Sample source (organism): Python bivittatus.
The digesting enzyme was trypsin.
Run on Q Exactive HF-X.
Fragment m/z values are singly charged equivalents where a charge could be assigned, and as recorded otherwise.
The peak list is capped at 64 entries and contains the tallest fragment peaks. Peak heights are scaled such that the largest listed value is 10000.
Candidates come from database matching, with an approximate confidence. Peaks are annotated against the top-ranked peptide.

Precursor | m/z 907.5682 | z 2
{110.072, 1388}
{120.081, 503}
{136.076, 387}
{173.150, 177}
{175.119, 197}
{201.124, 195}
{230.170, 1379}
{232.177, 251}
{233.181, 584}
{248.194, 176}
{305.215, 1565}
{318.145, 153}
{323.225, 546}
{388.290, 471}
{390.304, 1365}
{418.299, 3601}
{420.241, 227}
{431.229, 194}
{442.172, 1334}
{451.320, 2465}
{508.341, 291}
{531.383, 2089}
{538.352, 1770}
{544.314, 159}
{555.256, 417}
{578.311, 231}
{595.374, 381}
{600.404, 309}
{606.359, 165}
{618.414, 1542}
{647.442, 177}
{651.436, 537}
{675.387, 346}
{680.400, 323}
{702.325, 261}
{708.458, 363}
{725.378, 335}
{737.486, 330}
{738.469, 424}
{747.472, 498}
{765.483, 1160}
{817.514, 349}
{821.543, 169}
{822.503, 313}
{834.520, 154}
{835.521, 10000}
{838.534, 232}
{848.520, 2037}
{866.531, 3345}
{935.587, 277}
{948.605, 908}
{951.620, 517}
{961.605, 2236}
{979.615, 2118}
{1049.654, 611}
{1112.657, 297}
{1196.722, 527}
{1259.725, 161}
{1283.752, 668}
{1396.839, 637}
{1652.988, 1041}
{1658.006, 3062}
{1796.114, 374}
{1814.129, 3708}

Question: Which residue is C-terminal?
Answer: K, that is, lysine.

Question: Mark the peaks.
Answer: 120.081 -> Imm-F, 201.124 -> LS internal, 305.215 -> intact tag, 390.304 -> a1, 418.299 -> b1, 451.320 -> y1, 531.383 -> b2, 538.352 -> y2, 600.404 -> b3-18, 618.414 -> b3, 651.436 -> y3, 737.486 -> a4, 738.469 -> y4, 747.472 -> b4-18, 765.483 -> b4, 817.514 -> y5-18, 835.521 -> y5, 838.534 -> a5, 848.520 -> b5-18, 866.531 -> b5, 948.605 -> y6, 951.620 -> a6, 961.605 -> b6-18, 979.615 -> b6, 1049.654 -> y7, 1196.722 -> y8, 1283.752 -> y9, 1396.839 -> y10, 1814.129 -> parent

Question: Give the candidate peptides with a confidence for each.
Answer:
- [TMTpro]-ILSFTIPSLSK[TMTpro] (prob. 99%)

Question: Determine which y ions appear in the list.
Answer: y1, y2, y3, y4, y5, y6, y7, y8, y9 and y10.